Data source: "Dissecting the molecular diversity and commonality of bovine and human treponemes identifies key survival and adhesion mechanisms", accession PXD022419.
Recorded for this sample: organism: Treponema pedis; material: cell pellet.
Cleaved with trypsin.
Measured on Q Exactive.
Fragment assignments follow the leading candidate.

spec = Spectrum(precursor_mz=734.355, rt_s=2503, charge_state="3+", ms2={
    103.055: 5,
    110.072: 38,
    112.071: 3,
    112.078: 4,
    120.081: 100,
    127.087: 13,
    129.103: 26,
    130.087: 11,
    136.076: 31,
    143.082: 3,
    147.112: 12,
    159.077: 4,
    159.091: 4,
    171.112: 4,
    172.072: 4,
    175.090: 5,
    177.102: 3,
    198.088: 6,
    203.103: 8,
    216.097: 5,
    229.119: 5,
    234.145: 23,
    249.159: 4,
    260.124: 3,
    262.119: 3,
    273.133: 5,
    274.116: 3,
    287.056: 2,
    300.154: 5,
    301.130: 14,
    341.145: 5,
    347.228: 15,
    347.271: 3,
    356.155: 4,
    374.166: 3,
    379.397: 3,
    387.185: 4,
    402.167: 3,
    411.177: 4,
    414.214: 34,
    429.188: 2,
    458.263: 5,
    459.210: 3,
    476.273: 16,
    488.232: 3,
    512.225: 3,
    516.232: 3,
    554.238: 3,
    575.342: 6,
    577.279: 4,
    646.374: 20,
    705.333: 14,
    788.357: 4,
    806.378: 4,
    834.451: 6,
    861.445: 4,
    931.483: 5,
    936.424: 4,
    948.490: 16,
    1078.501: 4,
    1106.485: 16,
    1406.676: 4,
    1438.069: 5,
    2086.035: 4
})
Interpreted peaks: y1+ +K = 147.112, y2+ +S = 234.145, y3+ +L = 347.228, y4+ +E = 476.273, y5+ +V = 575.342, y6+ +A = 646.374, y8+ +TS = 834.451, y9+ +N = 948.490, b3+ +IYH = 414.214, b4+ +Y = 577.279, b5+ +Q = 705.333, b6+ +T = 806.378, b9+ +ENG = 1106.485, y1-H2O+ = 129.103, y1-NH3+ = 130.087, y4-H2O+ = 458.263, y9-NH3+ = 931.483, b6-H2O+ = 788.357, b7-H2O++ = 459.210, b8-H2O++ = 516.232, a2+ = 249.159, internal-SA = 159.077, internal-AV = 171.112, internal-NG = 172.072, internal-NT-H2O = 198.088, internal-NT = 216.097, internal-VE = 229.119, internal-TSA = 260.124, internal-FN = 262.119, internal-YH-CO = 273.133, internal-AVE = 300.154, internal-YH = 301.130, internal-NTSA = 374.166, internal-SAVE = 387.185, internal-HYQ = 429.188, imm. H = 110.072, imm. F = 120.081, imm. Y = 136.076
Call: IYHYQTENGFNTSAVELSK 0.99
PTMs: none | Explained intensity: 82% | Bond coverage: 13 of 18 | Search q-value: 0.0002